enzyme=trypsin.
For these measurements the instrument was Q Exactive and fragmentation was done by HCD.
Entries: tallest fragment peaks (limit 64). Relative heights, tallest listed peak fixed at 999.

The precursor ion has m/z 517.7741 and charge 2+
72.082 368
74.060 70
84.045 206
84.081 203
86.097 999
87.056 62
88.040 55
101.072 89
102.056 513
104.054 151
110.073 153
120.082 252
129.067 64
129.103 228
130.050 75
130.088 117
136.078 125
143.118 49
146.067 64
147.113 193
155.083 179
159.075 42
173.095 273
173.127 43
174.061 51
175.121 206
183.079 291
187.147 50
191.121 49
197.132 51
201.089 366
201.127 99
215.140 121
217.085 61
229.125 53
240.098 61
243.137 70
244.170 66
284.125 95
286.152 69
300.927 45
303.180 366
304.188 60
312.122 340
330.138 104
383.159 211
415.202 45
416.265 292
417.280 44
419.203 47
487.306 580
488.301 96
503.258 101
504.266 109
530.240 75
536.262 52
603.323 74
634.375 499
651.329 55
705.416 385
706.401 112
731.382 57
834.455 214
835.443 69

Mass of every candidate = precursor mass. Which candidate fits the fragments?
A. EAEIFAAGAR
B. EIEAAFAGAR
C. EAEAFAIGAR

C, which is EAEAFAIGAR.

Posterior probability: 99%
Assignments:
84.045	imm. E-H2O
86.097	imm. L/I
101.072	GA-CO internal
102.056	a1
120.082	imm. F
129.067	GA internal
173.095	a2
175.121	y1
183.079	b2-H2O
201.089	b2
286.152	y3-NH3
303.180	y3
312.122	b3-H2O
330.138	b3
383.159	b4-H2O
416.265	y4
487.306	y5
634.375	y6
705.416	y7
834.455	y8